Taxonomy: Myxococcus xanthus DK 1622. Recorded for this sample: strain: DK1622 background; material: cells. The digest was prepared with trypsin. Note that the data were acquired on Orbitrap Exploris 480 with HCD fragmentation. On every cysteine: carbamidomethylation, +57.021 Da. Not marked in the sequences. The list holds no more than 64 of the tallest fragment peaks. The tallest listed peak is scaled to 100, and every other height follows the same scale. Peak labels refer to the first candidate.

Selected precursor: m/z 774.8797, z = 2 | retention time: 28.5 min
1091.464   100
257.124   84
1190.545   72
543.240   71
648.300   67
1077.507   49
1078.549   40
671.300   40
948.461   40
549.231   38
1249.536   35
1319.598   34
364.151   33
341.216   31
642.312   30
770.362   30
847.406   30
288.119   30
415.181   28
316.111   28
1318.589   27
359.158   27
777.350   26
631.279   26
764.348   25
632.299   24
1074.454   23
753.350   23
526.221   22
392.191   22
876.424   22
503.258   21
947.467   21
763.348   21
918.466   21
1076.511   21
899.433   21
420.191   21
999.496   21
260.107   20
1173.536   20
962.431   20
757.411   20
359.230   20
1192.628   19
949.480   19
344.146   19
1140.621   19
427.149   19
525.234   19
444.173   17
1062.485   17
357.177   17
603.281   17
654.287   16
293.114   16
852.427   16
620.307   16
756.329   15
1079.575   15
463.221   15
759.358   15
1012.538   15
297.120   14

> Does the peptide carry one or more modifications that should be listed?
Modifications to report: none.

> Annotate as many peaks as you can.
y3 +QVL at 359.230; b3 +GQA at 257.124; b4 +Y at 420.191; b5 +E at 549.231; b6 +V at 648.300; b8 +QA at 847.406; b9 +D at 962.431; b10 +E at 1091.464; b11 +V at 1190.545; b12 +Q at 1318.589; y3-H2O at 341.216; b6-NH3 at 631.279; b10-NH3 at 1074.454; a4 at 392.191; a6 at 620.307; int(DEV) at 344.146; int(EVQ) at 357.177; int(AYE) at 364.151; int(ADEV) at 415.181; int(QADE) at 444.173; int(AYEV) at 463.221; b12 iso1 at 1319.598

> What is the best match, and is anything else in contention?
1) GQAYEVQADEVQVL (99%)

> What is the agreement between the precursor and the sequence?
We calculate m/z 774.8807, so the error is -1.2 ppm.

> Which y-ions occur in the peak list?
y3.

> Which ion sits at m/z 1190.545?
Ion: b11. m/z: 1190.545. Corresponds to the first 11 residues (GQAYEVQADEV), charge 1+.

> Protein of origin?
Asparagine--tRNA ligase (asnS, Q1DA04), residues 87 to 100.